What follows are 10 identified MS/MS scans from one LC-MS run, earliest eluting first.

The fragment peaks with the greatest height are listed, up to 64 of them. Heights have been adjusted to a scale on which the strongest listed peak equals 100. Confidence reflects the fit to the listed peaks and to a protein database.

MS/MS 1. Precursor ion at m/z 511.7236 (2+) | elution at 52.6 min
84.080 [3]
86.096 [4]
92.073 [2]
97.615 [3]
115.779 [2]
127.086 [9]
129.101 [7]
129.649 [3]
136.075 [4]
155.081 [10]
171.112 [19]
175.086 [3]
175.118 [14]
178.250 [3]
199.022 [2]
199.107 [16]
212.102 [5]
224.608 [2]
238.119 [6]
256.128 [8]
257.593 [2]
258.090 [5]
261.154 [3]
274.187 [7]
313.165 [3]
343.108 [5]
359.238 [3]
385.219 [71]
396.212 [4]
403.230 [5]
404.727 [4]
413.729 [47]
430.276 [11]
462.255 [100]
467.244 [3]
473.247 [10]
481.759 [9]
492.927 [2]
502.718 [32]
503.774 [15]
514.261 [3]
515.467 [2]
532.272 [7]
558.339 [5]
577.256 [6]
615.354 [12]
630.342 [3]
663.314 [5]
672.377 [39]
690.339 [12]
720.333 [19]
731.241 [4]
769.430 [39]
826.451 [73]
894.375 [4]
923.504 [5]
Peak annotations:
y1 +R	175.118
y2 +V	274.187
y3 +E	403.230
y4 +E	532.272
y5 +M	663.314
y6 +G	720.333
y7 +C[+71.0371]	894.375
y3-H2O	385.219
y4-H2O	514.261
b3-NH3	343.108
b6-H2O	731.241
parent-H2O^2	502.718
Top candidate: QC[+71.0371]GMEEVR
Confidence in the match: 90%

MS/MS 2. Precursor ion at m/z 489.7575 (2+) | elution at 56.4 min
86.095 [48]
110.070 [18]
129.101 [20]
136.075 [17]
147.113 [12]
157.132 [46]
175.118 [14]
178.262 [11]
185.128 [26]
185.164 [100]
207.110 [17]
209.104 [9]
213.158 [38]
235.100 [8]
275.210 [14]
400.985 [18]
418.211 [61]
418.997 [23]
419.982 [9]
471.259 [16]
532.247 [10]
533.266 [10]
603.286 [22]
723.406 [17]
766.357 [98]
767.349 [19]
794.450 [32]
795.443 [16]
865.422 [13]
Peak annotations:
y1 +K	147.113
y3 +PC[+71.0371]	418.211
y4 +N	532.247
y5 +A	603.286
y6 +Y	766.357
y7 +V	865.422
b2 +IV	213.158
y1-H2O	129.101
a2	185.164
imm L/I	86.095
imm Y	136.075
Top candidate: IVYANPC[+71.0371]K
Confidence in the match: 90%

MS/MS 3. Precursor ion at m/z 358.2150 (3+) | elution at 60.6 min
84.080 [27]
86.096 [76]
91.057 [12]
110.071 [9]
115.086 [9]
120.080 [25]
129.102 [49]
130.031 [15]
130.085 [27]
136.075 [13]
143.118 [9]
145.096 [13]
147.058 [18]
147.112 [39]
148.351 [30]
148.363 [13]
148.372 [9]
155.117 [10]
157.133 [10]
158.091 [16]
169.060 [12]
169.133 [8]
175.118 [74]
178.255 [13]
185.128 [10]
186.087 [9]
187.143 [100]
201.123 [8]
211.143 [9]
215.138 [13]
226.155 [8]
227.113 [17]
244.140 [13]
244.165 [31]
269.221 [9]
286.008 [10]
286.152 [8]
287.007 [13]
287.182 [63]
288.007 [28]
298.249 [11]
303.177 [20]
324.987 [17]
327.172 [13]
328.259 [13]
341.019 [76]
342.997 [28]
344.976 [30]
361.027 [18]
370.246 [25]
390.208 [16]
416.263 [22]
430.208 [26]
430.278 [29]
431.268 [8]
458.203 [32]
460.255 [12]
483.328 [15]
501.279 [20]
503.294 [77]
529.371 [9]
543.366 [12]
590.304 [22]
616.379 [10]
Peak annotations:
y1 +R	175.118
y2 +Q	303.177
y3 +L	416.263
y4 +C[+71.0371]	590.304
b4	370.246
b5 +I	483.328
y1-NH3	158.091
y2-NH3	286.152
imm K-NH3	84.080
imm L/I	86.096
Top candidate: KAVAIC[+71.0371]LQR
Confidence in the match: 90%

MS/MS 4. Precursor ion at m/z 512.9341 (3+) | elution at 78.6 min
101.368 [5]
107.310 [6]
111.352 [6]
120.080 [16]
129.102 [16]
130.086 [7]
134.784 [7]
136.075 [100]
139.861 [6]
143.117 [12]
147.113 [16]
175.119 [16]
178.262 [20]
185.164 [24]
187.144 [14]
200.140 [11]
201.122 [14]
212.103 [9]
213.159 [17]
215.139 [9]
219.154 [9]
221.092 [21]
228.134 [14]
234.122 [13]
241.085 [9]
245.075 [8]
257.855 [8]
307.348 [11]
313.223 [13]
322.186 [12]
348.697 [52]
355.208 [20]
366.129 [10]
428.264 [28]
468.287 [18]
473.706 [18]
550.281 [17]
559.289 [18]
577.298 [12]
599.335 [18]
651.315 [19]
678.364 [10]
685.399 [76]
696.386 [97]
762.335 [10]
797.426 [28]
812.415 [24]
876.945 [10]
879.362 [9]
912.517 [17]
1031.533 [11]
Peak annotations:
y1 +K	147.113
y3 +HA	355.208
y5 +ML	599.335
y6 +P	696.386
y6^2	348.697
y7 +T	797.426
y9 +AY	1031.533
b2 +YG	221.092
b6	577.298
y1-H2O	129.102
y1-NH3	130.086
y2-H2O	200.140
y2-NH3	201.122
y13-H2O^2	678.364
b6-H2O	559.289
b12-H2O^2	651.315
TL-CO internal	187.144
TL internal	215.139
LHA internal	322.186
PMLHA internal	550.281
imm Y	136.075
Top candidate: YGATLAYTPMLHAK
Confidence in the match: 99%

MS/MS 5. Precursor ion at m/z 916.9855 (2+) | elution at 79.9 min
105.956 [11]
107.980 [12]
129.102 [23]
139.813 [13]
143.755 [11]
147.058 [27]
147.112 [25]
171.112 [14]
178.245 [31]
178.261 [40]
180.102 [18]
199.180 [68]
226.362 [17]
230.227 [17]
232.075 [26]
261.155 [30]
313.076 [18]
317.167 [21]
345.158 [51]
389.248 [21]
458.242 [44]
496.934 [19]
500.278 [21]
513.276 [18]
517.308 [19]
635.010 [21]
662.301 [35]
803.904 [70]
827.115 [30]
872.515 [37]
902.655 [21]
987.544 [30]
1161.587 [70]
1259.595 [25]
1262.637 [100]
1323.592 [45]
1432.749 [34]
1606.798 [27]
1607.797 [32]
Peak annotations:
y1 +K	147.112
y3 +NK	389.248
y4 +Q	517.308
y7 +ELL	872.515
y8 +D	987.544
y9 +C[+71.0371]	1161.587
y10 +T	1262.637
y12 +GI	1432.749
y13 +C[+71.0371]	1606.798
y13^2	803.904
b4	458.242
y1-H2O	129.102
y4-NH3	500.278
a2	199.180
GI internal	171.112
C[+71.0371]G internal	232.075
IC[+71.0371]G internal	345.158
y13 13C	1607.797
Top candidate: LIC[+71.0371]GITC[+71.0371]DELLQNKK
Confidence in the match: 90%

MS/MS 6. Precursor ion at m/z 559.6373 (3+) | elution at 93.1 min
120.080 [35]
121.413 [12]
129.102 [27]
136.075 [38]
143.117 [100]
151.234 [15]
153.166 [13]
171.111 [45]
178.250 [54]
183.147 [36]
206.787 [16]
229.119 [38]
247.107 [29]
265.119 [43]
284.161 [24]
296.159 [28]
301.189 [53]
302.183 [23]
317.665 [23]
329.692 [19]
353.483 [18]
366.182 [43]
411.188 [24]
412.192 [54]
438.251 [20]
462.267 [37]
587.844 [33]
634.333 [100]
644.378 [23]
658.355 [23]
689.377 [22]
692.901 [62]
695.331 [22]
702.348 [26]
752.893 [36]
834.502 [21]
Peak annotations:
y5	634.333
y5^2	317.665
y7^2 +LK	438.251
y10^2 +AVE	587.844
y11^2 +L	644.378
y12^2 +P	692.901
y12^3	462.267
a2	265.119
imm F	120.080
imm Y	136.075
Top candidate: EYPLAVELKPFTNR
Confidence in the match: 90%

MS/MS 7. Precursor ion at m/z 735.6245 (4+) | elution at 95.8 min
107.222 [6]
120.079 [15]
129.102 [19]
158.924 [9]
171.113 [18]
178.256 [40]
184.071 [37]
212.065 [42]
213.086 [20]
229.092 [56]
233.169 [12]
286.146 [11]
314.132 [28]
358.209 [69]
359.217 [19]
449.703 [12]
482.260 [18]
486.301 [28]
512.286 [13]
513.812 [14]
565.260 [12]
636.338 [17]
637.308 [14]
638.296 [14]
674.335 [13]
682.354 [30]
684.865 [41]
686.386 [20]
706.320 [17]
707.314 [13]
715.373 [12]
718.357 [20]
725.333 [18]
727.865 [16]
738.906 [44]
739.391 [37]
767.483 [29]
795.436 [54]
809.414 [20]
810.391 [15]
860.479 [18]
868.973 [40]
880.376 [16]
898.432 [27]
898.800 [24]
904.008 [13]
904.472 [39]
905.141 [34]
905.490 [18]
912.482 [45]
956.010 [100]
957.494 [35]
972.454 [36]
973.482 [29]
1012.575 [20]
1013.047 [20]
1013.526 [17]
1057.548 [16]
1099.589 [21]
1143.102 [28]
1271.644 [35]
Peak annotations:
y3 +PNK	358.209
y4 +K	486.301
y7 +PAI	767.483
y12^2	682.354
y13^2 +L	738.906
y14^2 +I	795.436
y15^2 +F	868.973
y16^2 +S	912.482
y17^2 +S	956.010
y20^2 +SSL	1099.589
y21^2 +S	1143.102
y25^3	904.472
b2 +NN	229.092
y1-H2O	129.102
b2-NH3	212.065
PD internal	213.086
imm F	120.079
Top candidate: NNPDTLSSSLSSFILSNHEEPAIKPNK
Confidence in the match: 90%

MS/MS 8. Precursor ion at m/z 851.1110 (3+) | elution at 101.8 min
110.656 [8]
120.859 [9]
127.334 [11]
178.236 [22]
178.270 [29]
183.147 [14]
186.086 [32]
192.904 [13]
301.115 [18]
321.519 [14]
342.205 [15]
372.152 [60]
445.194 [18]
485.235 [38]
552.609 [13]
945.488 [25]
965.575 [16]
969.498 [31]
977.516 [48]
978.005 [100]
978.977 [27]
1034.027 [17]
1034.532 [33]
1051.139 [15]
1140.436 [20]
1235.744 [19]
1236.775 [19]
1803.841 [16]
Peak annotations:
y11	1235.744
y18^2	977.516
b2 +NA	186.086
b3 +D	301.115
b4 +A	372.152
b5 +I	485.235
Top candidate: NADAIIPSM[+15.9949]SDNATAVNLIINHIK
Confidence in the match: 90%

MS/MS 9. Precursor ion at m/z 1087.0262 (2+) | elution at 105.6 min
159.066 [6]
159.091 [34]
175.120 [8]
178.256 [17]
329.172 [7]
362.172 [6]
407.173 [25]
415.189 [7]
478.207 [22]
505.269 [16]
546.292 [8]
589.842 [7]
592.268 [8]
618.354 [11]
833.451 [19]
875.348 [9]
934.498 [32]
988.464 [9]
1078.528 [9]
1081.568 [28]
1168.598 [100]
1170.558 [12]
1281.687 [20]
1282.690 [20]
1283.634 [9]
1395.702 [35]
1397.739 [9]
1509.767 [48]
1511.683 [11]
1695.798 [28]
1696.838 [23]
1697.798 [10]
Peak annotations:
y1 +R	175.120
y4 +TQT	505.269
y5 +L	618.354
y7 +SQ	833.451
y8 +T	934.498
y9 +F	1081.568
y10 +S	1168.598
y11 +I	1281.687
y13 +NN	1509.767
b3 +YGW	407.173
b4 +A	478.207
b7-NH3	875.348
parent-NH3^2	1078.528
imm W	159.091
y11 13C	1282.690
Top candidate: YGWAWNNISFTSQLTQTR
Confidence in the match: 99%

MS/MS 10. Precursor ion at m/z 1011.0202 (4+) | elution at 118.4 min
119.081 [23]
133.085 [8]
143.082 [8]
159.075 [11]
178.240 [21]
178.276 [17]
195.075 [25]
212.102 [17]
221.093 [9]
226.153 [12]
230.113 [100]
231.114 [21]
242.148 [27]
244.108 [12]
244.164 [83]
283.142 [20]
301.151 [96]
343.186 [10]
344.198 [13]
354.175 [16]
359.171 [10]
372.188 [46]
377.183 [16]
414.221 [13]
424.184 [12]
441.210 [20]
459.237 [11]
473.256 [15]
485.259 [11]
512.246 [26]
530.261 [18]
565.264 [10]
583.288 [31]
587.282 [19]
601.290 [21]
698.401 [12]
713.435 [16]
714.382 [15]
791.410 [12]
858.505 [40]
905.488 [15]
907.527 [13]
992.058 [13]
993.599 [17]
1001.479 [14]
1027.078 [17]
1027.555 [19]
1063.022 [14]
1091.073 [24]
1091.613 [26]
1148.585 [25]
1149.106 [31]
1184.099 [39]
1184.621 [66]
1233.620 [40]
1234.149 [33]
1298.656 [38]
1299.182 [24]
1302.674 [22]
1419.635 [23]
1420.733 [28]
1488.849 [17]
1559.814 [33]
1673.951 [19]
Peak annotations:
y2 +PK	244.164
y7	858.505
y14	1559.814
y16^2 +HI	905.488
y19^2 +AAT	1027.078
y20^2 +Q	1091.073
y21^2 +D	1148.585
y22^2 +A	1184.099
b2 +TQ	230.113
b3 +A	301.151
b4 +A	372.188
b6 +SA	530.261
b7 +A	601.290
b8 +I	714.382
b35^3	1233.620
y2-H2O	226.153
b2-H2O	212.102
b3-H2O	283.142
b4-H2O	354.175
b5-H2O	441.210
b6-H2O	512.246
b7-H2O	583.288
AA internal	143.082
AS internal	159.075
IQ internal	242.148
QFT-H2O internal	359.171
QFT internal	377.183
Top candidate: TQAASAAIQFTIDQEVADQAATHIASVSELDRPVYVPK
Confidence in the match: 90%

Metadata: Yeast (Saccharomyces cerevisiae) strains expressing HA-tagged Tom40 or a Tom40-18 variant were compared with a pdr5-deletion strain carrying the empty p426-ADH vector, four replicates each. The design likely probes proteins associated with the mitochondrial outer membrane translocase Tom40. The sample: organism: Saccharomyces cerevisiae. Digestion protease: trypsin. The fragmentation method was HCD.